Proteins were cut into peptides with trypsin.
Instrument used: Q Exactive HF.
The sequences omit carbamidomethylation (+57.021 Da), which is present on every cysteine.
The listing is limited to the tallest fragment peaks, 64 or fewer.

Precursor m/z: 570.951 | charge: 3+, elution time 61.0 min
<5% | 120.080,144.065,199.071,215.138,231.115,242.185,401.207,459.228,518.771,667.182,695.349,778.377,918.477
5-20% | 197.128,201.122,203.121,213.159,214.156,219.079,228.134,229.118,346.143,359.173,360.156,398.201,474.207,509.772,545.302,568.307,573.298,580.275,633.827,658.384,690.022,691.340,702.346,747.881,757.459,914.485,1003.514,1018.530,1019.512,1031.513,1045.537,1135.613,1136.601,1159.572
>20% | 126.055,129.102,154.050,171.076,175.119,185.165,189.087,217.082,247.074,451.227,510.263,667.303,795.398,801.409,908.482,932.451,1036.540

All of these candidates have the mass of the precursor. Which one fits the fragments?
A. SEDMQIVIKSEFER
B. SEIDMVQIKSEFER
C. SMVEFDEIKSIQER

(B)
The number of matched b and y ions is 9 for A, 15 for B and 3 for C.

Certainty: 99%
Peaks accounted for: y1 = 175.119; y3 = 451.227; y4 = 580.275; y5 = 667.303; y6 = 795.398; y6 2+ = 398.201; y7 = 908.482; y8 = 1036.540; y8 2+ = 518.771; y9 = 1135.613; y9 2+ = 568.307; y10 2+ = 633.827; y11 2+ = 691.340; y12 2+ = 747.881; b2 = 217.082; y6-NH3 = 778.377; y8-H2O = 1018.530; y8-NH3 = 1019.512; y8-H2O 2+ = 509.772; y8-NH3 2+ = 510.263; b2-H2O = 199.071; a2 = 189.087; internal ID-CO = 201.122; internal MV-CO = 203.121; internal DM-CO = 219.079; internal VQ = 228.134; internal ID = 229.118; internal MV = 231.115; internal IK = 242.185; internal DM = 247.074; internal DMV = 346.143; internal MVQ = 359.173; internal IDM = 360.156; internal IDMV = 459.228; F immonium = 120.080